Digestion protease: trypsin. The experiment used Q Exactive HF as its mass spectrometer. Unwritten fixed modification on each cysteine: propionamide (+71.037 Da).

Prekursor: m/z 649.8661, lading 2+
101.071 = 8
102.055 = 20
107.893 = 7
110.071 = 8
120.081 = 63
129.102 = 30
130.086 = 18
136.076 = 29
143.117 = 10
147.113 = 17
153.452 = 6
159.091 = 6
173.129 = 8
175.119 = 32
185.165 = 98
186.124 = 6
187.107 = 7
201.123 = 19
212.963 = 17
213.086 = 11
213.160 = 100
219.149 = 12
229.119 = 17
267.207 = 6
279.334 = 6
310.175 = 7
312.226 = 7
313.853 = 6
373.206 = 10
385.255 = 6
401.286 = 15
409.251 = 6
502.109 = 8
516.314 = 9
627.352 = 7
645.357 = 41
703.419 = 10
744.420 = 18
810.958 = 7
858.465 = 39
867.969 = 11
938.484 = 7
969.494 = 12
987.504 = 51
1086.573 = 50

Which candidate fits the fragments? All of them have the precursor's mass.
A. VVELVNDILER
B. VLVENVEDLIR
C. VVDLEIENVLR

Option: B; peptide: VLVENVEDLIR.

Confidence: near certain, 99%
Peaks accounted for: 175.119 y1, 401.286 y3, 516.314 y4, 645.357 y5, 744.420 y6, 858.465 y7, 987.504 y8, 1086.573 y9, 213.160 b2, 312.226 b3, 627.352 y5-18, 969.494 y8-18, 185.165 a2, 201.123 VE-28 internal, 229.119 VE internal, 102.055 imm(E)